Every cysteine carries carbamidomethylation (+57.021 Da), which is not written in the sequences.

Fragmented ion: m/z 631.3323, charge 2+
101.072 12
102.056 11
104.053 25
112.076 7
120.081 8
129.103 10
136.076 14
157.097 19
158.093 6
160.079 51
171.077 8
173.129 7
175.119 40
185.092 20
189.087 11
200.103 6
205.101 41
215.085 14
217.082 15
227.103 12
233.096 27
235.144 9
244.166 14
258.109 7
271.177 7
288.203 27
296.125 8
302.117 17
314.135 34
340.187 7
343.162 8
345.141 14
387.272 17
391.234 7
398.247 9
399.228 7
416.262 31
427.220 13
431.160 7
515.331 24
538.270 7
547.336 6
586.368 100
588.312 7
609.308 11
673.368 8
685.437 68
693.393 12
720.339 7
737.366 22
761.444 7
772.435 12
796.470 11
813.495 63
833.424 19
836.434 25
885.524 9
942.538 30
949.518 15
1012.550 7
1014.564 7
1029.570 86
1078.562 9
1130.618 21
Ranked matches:
  MTSEQVAQVLR (0.99)
Modified residues: none
Elemental formula: C52H92N16O18S
Theoretical neutral mass: 1260.6496 Da
Mass error: +0.3 ppm
Species: Homo sapiens
Peak identities: {"y5": 586.37, "y9": 1029.57, "y6": 685.44, "y7": 813.50, "a2": 205.10, "y1": 175.12, "y8": 942.54, "y2": 288.20, "b2": 233.10, "Imm-M": 104.05, "y4": 515.33, "y10": 1130.62, "b3-18": 302.12, "y3": 387.27, "internal SE": 217.08, "b2-18": 215.09, "internal SEQ": 345.14, "Imm-Q": 101.07, "internal TS": 189.09, "y7-17": 796.47, "Imm-E": 102.06, "internal TS-18": 171.08, "y9-17": 1012.55, "b4-18": 431.16, "y2-17": 271.18, "internal EQ": 258.11, "internal AQ": 200.10, "y1-17": 158.09}

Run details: Taxonomy: Homo sapiens. Sample details: material: bladder tissue; method: LC-MS/MS, Q Exactive HF. Fragmentation: HCD.